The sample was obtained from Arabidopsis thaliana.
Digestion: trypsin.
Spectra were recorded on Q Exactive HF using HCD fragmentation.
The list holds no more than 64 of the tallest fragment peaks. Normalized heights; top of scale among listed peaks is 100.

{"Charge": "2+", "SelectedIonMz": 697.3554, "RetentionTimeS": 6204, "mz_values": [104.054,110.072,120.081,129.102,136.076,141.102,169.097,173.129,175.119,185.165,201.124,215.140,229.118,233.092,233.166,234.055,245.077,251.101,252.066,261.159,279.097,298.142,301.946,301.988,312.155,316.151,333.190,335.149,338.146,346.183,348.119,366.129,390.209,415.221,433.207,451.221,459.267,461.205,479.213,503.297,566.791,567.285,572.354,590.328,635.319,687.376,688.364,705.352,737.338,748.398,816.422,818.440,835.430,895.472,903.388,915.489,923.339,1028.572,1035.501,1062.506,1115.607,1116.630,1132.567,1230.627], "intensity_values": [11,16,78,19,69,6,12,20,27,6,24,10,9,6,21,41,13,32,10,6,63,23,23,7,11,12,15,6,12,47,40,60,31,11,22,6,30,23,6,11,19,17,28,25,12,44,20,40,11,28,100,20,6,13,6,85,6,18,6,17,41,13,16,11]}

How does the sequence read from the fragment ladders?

Neutral precursor mass: 1392.696 Da, from m/z 697.3554 at charge 2+.

Beginning at water plus a proton (19.018), read the y ions from the C-terminus:
y1 175.119: +156.101 = R
y3 346.183: +171.064 = possibly G + N (order not shown)
y4 459.267: +113.084 = L/I
y5 572.354: +113.087 = L/I
y6 687.376: +115.022 = D
y7 816.422: +129.046 = E
y8 915.489: +99.067 = V
y9 1028.572: +113.083 = L/I
y10 1115.607: +87.035 = S
y11 1230.627: +115.020 = D
Mass difference, last y ion to MH+: 163.08 = Y

Take a proton (1.007) as the start and read the b series from the N-terminus:
b2 279.097: +278.090 = possibly D + Y, or F + M, or M + M(+15.99) (order not shown)
b3 366.129: +87.032 = S
b4 479.213: +113.084 = L/I

Combined: YDSLVEDLL<171.064>R. These steps give only the mass of each gap. L stands for leucine or isoleucine, which have the same mass.

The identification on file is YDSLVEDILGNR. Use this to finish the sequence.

- GN: calculated 171.064, observed 171.064
Whole peptide: calculated 1392.689 Da, measured 1392.696.

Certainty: 99%
Annotated peaks:
136.076 → immonium Y
173.129 → int(SL-CO)
175.119 → y1
201.124 → int(SL)
229.118 → int(VE)
245.077 → int(ED)
251.101 → a2
279.097 → b2
298.142 → int(DSL-H2O)
316.151 → int(DSL)
346.183 → y3
348.119 → b3-H2O
366.129 → b3
415.221 → int(DSLV)
451.221 → a4
459.267 → y4
461.205 → b4-H2O
479.213 → b4
572.354 → y5
687.376 → y6
816.422 → y7
915.489 → y8
1028.572 → y9
1115.607 → y10
1230.627 → y11